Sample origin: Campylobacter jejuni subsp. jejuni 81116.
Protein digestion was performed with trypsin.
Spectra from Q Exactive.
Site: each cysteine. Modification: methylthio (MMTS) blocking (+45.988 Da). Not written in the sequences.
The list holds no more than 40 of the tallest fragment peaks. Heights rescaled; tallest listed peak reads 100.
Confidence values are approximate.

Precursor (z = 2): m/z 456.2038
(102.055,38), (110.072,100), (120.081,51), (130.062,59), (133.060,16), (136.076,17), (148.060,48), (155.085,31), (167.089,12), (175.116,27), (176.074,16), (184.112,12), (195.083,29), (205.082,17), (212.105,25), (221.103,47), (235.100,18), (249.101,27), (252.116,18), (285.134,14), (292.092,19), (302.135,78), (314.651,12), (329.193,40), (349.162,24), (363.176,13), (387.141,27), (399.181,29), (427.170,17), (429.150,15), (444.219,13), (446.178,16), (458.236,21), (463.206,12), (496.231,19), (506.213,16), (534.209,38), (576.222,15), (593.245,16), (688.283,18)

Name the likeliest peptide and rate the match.
1. NPNHFPGE, 0.99

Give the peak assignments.
148.060 [y1]; 205.082 [y2]; 302.135 [y3]; 399.181 [y7(2+)]; 212.105 [b2]; 463.206 [b4]; 446.178 [b4-NH3]; 593.245 [b5-NH3]; 349.162 [int PNH]; 496.231 [int PNHF]; 102.055 [immonium E]; 110.072 [immonium H]; 120.081 [immonium F]

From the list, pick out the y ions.
y1, y2, y3 and y7.

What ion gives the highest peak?
m/z 110.072 = immonium H; the immonium ion of histidine.

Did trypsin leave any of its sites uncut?
No missed sites.